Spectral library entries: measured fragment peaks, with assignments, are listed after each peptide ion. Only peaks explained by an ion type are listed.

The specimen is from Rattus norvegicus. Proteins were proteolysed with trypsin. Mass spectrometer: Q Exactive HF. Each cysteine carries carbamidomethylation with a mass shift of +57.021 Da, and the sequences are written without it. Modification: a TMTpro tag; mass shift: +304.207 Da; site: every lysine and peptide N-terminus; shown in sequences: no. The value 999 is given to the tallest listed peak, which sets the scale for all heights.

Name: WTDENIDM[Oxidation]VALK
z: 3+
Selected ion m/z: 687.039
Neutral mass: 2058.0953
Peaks
add_peak(159.092, 26) <Imm-W>
add_peak(199.071, 33) <internal TD-H2O>
add_peak(200.139, 25) <internal NI-CO>
add_peak(217.082, 22) <internal TD>
add_peak(219.116, 48) <internal M[Oxidation]V-CO>
add_peak(226.082, 25) <internal EN-H2O>
add_peak(228.134, 27) <internal NI>
add_peak(229.118, 29) <internal ID>
add_peak(244.093, 31) <internal EN>
add_peak(245.077, 35) <internal DE>
add_peak(247.111, 23) <internal M[Oxidation]V>
add_peak(263.070, 211) <internal DM[Oxidation]>
add_peak(305.215, 83) <cleaved tag>
add_peak(318.148, 28) <internal M[Oxidation]VA>
add_peak(341.109, 14) <internal DEN-H2O>
add_peak(343.161, 43) <internal NID>
add_peak(359.120, 15) <internal DEN>
add_peak(362.138, 46) <internal DM[Oxidation]V>
add_peak(376.154, 54) <internal IDM[Oxidation]>
add_peak(433.175, 16) <internal DM[Oxidation]VA>
add_peak(451.320, 676) <y1>
add_peak(463.300, 29) <a1>
add_peak(491.294, 208) <b1>
add_peak(564.404, 553) <y2>
add_peak(574.331, 17) <b2-H2O>
add_peak(592.342, 155) <b2>
add_peak(617.430, 15) <y3-H2O>
add_peak(635.441, 628) <y3>
add_peak(689.358, 28) <b3-H2O>
add_peak(707.369, 413) <b3>
add_peak(734.510, 163) <y4>
add_peak(808.416, 50) <a4>
add_peak(817.546, 40) <y5-CH4SO>
add_peak(836.411, 473) <b4>
add_peak(881.545, 25) <y5>
add_peak(922.458, 83) <a5>
add_peak(932.444, 43) <b5-H2O>
add_peak(932.572, 56) <y6-CH4SO>
add_peak(933.432, 74) <b5-NH3>
add_peak(950.454, 999) <b5>
add_peak(996.573, 33) <y6>
add_peak(1035.543, 75) <a6>
add_peak(1045.521, 61) <b6-H2O>
add_peak(1063.538, 279) <b6>
add_peak(1161.541, 117) <b7-NH3>
add_peak(1178.565, 276) <b7>
add_peak(1261.602, 31) <b8-CH4SO>
add_peak(1308.576, 47) <b8-NH3>
add_peak(1325.601, 65) <b8>
add_peak(1431.707, 15) <b10-CH4SO>
Est. probability: 99%

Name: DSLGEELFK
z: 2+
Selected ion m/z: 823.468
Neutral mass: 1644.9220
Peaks
add_peak(120.081, 136) <Imm-F>
add_peak(305.214, 90) <cleaved tag>
add_peak(420.241, 137) <b1>
add_peak(451.320, 263) <y1>
add_peak(479.279, 14) <a2>
add_peak(507.273, 72) <b2>
add_peak(592.362, 44) <a3>
add_peak(598.388, 146) <y2>
add_peak(602.346, 12) <b3-H2O>
add_peak(620.357, 89) <b3>
add_peak(677.378, 58) <b4>
add_peak(711.472, 102) <y3>
add_peak(778.425, 26) <a5>
add_peak(806.421, 120) <b5>
add_peak(840.514, 76) <y4>
add_peak(907.469, 34) <a6>
add_peak(935.464, 247) <b6>
add_peak(969.556, 30) <y5>
add_peak(1020.554, 30) <a7>
add_peak(1026.579, 138) <y6>
add_peak(1048.547, 204) <b7>
add_peak(1139.663, 35) <y7>
add_peak(1167.621, 27) <a8>
add_peak(1195.615, 126) <b8>
add_peak(1208.678, 10) <y8-H2O>
add_peak(1226.696, 117) <y8>
add_peak(1645.920, 999) <precursor>
Est. probability: 99%

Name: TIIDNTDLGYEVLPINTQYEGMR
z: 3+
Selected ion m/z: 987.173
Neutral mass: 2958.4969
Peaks
add_peak(136.076, 196) <Imm-Y>
add_peak(175.119, 33) <y1>
add_peak(183.149, 63) <internal LP-CO>
add_peak(193.097, 66) <internal GY-CO>
add_peak(201.123, 19) <internal ID-CO>
add_peak(211.144, 24) <internal LP>
add_peak(216.098, 12) <internal NT>
add_peak(221.092, 42) <internal GY>
add_peak(229.118, 22) <internal ID>
add_peak(230.077, 18) <internal DN>
add_peak(265.118, 13) <internal YE-CO>
add_peak(286.140, 13) <internal DLG>
add_peak(293.113, 62) <internal YE>
add_peak(313.114, 16) <internal DNT-H2O>
add_peak(325.187, 22) <internal PIN>
add_peak(331.124, 13) <internal DNT>
add_peak(350.134, 40) <internal GYE>
add_peak(363.181, 54) <y3>
add_peak(392.181, 13) <internal YEV>
add_peak(406.262, 38) <b1>
add_peak(446.151, 34) <internal DNTD>
add_peak(449.202, 12) <internal DLGY>
add_peak(463.219, 14) <internal LGYE>
add_peak(492.223, 17) <y4>
add_peak(519.346, 119) <b2>
add_peak(554.293, 15) <internal PINTQ>
add_peak(632.430, 232) <b3>
add_peak(655.286, 38) <y5>
add_peak(747.457, 179) <b4>
add_peak(783.345, 32) <y6>
add_peak(861.499, 116) <b5>
add_peak(884.392, 56) <y7>
add_peak(934.552, 15) <a6>
add_peak(944.536, 72) <b6-H2O>
add_peak(962.547, 137) <b6>
add_peak(981.411, 23) <y8-NH3>
add_peak(998.435, 138) <y8>
add_peak(1060.550, 114) <b7-NH3>
add_peak(1077.574, 453) <b7>
add_peak(1111.519, 46) <y9>
add_peak(1162.662, 12) <a8>
add_peak(1164.546, 19) <y20^2>
add_peak(1172.641, 41) <b8-H2O>
add_peak(1190.560, 14) <y10-H2O>
add_peak(1190.659, 179) <b8>
add_peak(1191.548, 66) <y10-NH3>
add_peak(1208.571, 999) <y10>
add_peak(1230.657, 42) <b9-NH3>
add_peak(1247.680, 334) <b9>
add_peak(1304.634, 15) <y11-NH3>
add_peak(1321.656, 219) <y11>
add_peak(1382.749, 11) <a10>
add_peak(1392.728, 12) <b10-H2O>
add_peak(1410.743, 40) <b10>
add_peak(1420.725, 91) <y12>
add_peak(1521.773, 28) <b11-H2O>
add_peak(1539.785, 56) <b11>
add_peak(1549.767, 54) <y13>
add_peak(1638.853, 20) <b12>
add_peak(1712.830, 11) <y14>
add_peak(1769.853, 21) <y15>
Est. probability: 99%